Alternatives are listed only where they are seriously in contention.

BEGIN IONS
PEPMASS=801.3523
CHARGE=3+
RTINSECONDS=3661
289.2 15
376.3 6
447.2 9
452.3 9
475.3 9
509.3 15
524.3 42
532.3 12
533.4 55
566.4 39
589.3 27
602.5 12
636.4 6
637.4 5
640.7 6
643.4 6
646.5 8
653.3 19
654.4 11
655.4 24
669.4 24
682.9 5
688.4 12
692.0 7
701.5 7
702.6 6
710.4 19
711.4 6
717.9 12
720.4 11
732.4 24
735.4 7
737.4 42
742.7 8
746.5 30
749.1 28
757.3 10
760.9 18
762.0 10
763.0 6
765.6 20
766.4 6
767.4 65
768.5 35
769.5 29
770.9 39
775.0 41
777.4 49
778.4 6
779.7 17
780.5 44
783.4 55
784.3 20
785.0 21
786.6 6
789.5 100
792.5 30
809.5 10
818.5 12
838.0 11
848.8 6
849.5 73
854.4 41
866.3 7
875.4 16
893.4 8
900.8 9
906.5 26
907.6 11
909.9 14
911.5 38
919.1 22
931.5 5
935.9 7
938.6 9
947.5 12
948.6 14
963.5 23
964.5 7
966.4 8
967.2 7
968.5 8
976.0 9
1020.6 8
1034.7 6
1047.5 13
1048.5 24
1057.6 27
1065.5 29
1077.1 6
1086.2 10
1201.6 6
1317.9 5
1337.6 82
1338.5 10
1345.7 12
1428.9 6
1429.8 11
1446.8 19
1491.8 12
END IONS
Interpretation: [+229.1629]-NMGGPYGGGN[-17.0265]YGPGGSGGSGGYGGR
How sure: 75%
Observed mass: 2401.035 Da
Peaks accounted for:
y3	289.2
y4	452.3
y5	509.3
y6	566.4
y7	653.3
y8	710.4
y9	767.4
y10	854.4
y11	911.5
y12	968.5
y13	1065.5
y13²⁺	533.4
y15²⁺	643.4
y16²⁺	692.0
y17²⁺	720.4
y18²⁺	749.1
y19²⁺	777.4
y22²⁺	935.9
b2	475.3
b3	532.3
b4	589.3
b6	849.5
b7	906.5
b8	963.5
b9	1020.6
b12	1337.6
b13²⁺	717.9
b14	1491.8
b14²⁺	746.5
b15²⁺	775.0
b16²⁺	818.5
b18²⁺	875.4
b19²⁺	919.1
b20²⁺	947.5
b21²⁺	976.0
b22²⁺	1057.6
b23²⁺	1086.2
y7-NH3	636.4
y11-H2O	893.4
y13-H2O	1047.5
y16-H2O²⁺	682.9
b14-H2O²⁺	737.4
b16-H2O²⁺	809.5
b17-H2O²⁺	838.0
b18-H2O²⁺	866.3
b19-H2O²⁺	909.9
b20-H2O²⁺	938.6
b23-H2O²⁺	1077.1
b12²⁺ or b5-NH3	669.4
b22-H2O²⁺ or y13-NH3	1048.5
y7 M+1	654.4
y9 M+1	768.5
b12 M+1	1338.5

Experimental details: Derived from Homo sapiens. Recorded for this sample: run type: fraction series; strain: Jurkat; material: cells; health: T-cell acute lymphoblastic leukemia cell line; time: 4 hours; tmt channels: vehicle (DMSO) x3, ALV1 1 µM, ALV2 1 µM; fraction: 13. The peptides come from proteins digested with trypsin. Tandem mass spectra were obtained on Orbitrap Fusion Lumos by means of CID fragmentation. MS2 resolution: low (0.5 m/z tolerance).